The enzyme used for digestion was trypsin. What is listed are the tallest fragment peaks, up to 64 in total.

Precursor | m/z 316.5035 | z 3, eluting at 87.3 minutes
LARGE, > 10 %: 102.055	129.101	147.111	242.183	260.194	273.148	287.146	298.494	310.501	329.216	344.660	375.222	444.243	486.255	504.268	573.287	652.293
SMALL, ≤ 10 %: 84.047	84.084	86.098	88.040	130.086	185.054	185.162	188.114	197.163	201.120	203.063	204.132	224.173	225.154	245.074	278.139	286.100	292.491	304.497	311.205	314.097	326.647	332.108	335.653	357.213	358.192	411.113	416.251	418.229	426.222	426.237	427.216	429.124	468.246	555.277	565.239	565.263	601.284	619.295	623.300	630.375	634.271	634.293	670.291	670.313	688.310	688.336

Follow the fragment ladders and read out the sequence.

A neutral mass of 946.489 Da follows from the precursor at m/z 316.5035 with charge 3+.

The y series is read from the C-terminus and starts from water plus a proton (19.018):
y1 147.111: +128.093 = K
y2 260.194: +113.083 = L/I
y3 375.222: +115.028 = D
y4 504.268: +129.046 = E
y5 619.295: +115.027 = D
Step from the final y ion to the whole peptide (MH+): 328.20 = an unassigned stretch

b series, reading in from the N-terminus, initial value a proton (1.007):
b2 242.183: +241.176 = tentatively K + L/I, order unknown
b3 329.216: +87.033 = S
b4 444.243: +115.027 = D
b5 573.287: +129.044 = E
b6 688.310: +115.023 = D
Remainder from the last b ion to MH+ minus water: 241.18 = tentatively K + L/I, order unknown

These steps get as far as (241.176 Da)SDEDLK, leaving the gaps open. Read L as L or I.

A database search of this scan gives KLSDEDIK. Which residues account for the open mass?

Gap 241.176 -> KL (241.179)
Total: 946.497 Da calculated, 946.489 Da from the precursor.

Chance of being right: 0.99
Annotation: imm. L/I 86.10; imm. D 88.04; imm. E 102.06; y1-H2O+ 129.10; y1-NH3+ 130.09; y1+ 147.11; y3++ 188.11; b2-H2O+ 224.17; b2+ 242.18; int DE 245.07; y2+ 260.19; b5-H2O++ 278.14; b5++ 287.15; p-H2O+++ 310.50; b3-H2O+ 311.21; int SDE-H2O 314.10; b3+ 329.22; int SDE 332.11; b6-H2O++ 335.65; b6++ 344.66; y3-H2O+ 357.21; y3-NH3+ 358.19; y3+ 375.22; a4+ 416.25; b4-H2O+ 426.24; b4-NH3+ 427.22; b4+ 444.24; y4-H2O+ 486.26; y4+ 504.27; b5-H2O+ 555.28; b5+ 573.29; y5-H2O+ 601.28; y5+ 619.30; b6-H2O+ 670.31; b6+ 688.31